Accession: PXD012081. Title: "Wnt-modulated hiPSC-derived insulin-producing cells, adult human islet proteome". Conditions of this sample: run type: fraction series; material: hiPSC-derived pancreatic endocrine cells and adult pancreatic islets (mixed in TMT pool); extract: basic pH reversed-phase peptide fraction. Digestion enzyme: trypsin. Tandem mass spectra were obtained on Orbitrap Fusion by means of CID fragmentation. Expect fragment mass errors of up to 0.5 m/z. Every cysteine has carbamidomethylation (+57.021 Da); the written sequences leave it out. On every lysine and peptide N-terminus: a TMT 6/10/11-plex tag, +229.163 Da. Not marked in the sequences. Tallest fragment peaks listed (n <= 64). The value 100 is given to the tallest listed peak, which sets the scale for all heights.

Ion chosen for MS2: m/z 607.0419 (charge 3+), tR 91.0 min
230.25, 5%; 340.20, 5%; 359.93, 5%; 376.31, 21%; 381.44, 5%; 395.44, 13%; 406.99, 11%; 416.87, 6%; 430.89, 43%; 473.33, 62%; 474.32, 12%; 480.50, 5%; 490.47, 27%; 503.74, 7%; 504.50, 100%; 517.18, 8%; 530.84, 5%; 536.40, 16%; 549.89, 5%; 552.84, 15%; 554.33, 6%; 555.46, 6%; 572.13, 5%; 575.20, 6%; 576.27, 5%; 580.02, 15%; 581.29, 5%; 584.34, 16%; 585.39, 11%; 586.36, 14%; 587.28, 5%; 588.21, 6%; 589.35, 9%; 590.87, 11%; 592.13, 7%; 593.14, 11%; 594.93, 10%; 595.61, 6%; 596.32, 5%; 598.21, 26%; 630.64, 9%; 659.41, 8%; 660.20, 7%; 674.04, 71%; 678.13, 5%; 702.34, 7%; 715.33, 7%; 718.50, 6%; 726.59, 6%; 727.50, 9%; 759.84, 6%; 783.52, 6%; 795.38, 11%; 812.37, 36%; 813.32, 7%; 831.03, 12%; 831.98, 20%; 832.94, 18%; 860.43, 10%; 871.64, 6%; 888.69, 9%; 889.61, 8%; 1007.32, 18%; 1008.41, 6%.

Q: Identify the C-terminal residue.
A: Lysine, i.e. K.

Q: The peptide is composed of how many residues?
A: Residues: 10.

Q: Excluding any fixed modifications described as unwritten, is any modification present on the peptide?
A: None to report.

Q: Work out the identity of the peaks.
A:
376.31 → y1 +K
473.33 → y2 +P
715.33 → y4 +LE
812.37 → y5 +P
406.99 → y5++
480.50 → y6++ +F
718.50 → b2 +KM
395.44 → b3++ +A
860.43 → b4 +A
430.89 → b4++
504.50 → b5++ +F
552.84 → b6++ +P
674.04 → b8++ +LE
584.34 → y3-H2O
795.38 → y5-NH3
474.32 → y2 iso1
813.32 → y5 iso1

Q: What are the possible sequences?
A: KMAAFPLEPK (confidence 99%)

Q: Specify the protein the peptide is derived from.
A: ATP-dependent RNA helicase DHX33 (DHX33, Q9H6R0), residues 496 to 505.

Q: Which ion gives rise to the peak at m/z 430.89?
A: Identity of m/z 430.89: b4++ - the first 4 residues (KMAA), charge 2+.

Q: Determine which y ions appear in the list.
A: y1, y2, y4, y5 and y6.